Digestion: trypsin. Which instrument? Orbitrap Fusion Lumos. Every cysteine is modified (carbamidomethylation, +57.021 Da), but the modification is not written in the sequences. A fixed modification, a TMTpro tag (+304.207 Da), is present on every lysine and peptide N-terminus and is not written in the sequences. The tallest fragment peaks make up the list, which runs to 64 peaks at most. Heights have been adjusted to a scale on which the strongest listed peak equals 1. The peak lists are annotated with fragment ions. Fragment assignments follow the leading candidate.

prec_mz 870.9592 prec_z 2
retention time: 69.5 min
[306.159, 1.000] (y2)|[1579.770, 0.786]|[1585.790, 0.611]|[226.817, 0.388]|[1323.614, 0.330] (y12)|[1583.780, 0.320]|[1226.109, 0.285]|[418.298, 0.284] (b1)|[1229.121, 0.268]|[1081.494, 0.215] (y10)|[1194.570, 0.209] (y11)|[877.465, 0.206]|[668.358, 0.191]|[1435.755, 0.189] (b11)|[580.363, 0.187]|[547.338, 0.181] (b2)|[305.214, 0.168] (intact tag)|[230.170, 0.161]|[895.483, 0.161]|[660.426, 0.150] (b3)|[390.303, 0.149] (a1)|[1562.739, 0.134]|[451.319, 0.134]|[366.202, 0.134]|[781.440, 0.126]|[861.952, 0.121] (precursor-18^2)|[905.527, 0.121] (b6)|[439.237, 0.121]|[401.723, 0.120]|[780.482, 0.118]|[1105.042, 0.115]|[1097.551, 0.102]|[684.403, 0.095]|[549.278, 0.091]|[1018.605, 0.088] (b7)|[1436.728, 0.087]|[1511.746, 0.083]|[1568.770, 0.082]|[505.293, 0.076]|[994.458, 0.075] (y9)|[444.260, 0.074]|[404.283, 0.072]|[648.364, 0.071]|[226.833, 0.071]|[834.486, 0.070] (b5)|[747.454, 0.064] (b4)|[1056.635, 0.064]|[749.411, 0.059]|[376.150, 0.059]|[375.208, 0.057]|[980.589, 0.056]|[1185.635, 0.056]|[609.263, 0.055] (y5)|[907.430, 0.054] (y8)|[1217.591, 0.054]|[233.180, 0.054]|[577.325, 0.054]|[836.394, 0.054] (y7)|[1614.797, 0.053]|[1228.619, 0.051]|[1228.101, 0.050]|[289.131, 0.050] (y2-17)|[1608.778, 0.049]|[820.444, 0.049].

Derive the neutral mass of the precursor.
1739.904 Da, found by subtracting 1.00728 from the m/z and multiplying the difference by 2.

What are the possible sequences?
IEISSALNSTDMR
Chance of being right: 99%